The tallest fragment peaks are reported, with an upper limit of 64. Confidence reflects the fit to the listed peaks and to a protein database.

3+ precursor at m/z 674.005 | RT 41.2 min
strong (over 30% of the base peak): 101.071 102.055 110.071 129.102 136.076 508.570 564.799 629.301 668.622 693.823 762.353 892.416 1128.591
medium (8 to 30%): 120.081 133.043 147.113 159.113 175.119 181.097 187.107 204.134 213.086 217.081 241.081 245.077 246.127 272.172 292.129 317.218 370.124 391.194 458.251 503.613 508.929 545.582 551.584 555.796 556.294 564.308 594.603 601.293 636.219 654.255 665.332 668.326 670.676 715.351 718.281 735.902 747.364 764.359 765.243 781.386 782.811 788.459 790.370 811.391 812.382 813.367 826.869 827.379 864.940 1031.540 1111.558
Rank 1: YQTKGDAQPNQ[+0.9840]DDLKIGK
Est. probability: 50%
Alternatives: YQTKGDAQPN[+0.9840]QDDLKIGK, 35%
Neutral mass: 2018.993 Da
Ion assignments for the leading candidate: 101.071 [imm. Q]; 129.102 [y1-H2O]; 136.076 [imm. Y]; 147.113 [y1]; 159.113 [y3²⁺]; 187.107 [y2-NH3]; 204.134 [y2]; 292.129 [b2]; 317.218 [y3]; 555.796 [y10-H2O²⁺]; 556.294 [y10-H2O²⁺ 13C]; 564.799 [y10²⁺]; 668.326 [prec-NH3³⁺]; 764.359 [b7]; 788.459 [y7]; 864.940 [y16²⁺]; 892.416 [b8]; 1031.540 [y9]; 1111.558 [y10-NH3]; 1128.591 [y10]

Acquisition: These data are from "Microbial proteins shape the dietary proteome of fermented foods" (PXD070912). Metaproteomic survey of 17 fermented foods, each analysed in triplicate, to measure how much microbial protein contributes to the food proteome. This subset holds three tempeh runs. The sample: material: tempeh; extract: SDS lysate, S-Trap tryptic peptides. Digestion of the proteins employed trypsin. Precursors were fragmented using HCD; instrument: Orbitrap Exploris 480.